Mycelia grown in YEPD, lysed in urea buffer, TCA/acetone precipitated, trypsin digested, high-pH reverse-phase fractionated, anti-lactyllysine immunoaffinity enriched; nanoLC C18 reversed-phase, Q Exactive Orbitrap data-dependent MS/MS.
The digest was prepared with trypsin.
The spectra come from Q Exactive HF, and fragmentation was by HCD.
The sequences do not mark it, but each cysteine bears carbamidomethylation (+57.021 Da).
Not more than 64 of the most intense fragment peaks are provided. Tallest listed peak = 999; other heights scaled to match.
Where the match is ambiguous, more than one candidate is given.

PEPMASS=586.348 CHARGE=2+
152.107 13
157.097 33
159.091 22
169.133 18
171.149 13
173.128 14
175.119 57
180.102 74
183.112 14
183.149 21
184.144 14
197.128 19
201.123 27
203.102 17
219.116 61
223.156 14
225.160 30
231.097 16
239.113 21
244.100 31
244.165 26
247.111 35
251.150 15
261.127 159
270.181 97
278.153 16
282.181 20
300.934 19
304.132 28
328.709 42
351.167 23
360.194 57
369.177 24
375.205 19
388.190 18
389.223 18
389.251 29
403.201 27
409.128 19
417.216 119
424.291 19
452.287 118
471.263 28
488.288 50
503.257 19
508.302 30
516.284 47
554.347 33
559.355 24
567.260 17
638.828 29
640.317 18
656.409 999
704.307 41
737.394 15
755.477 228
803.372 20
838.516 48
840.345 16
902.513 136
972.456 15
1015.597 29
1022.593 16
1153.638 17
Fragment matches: y1 at 175.119, y2 at 389.251, y4 at 559.355, y5 at 656.409, y5++ at 328.709, y6 at 755.477, y7 at 902.513, y8 at 1015.597, y8++ at 508.302, b2 at 157.097, b3 at 270.181, b4 at 417.216, b5 at 516.284, y7-CH4SO at 838.516, b5-CH4SO at 452.287, a4 at 389.223, a5 at 488.288, p-CH4SO++ at 554.347, internal-VP-CO at 169.133, internal-VP at 197.128, internal-M(+15.99)V-CO at 219.116, internal-M(+15.99)V at 247.111, internal-LM(+15.99) at 261.127, internal-VLM(+15.99) at 360.194
Ranking:
  GVLM(+15.99)VPAVK(+86.04)R [0.90]
PTMs: oxidation on M4 and hydroxyisobutyrylation on K9; Chemical formula: C52H94N14O14S; Monoisotopic mass: 1170.6795 Da; Bonds covered: 7 of 9; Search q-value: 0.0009; Order not shown by the fragments: G1-V2, A7-V8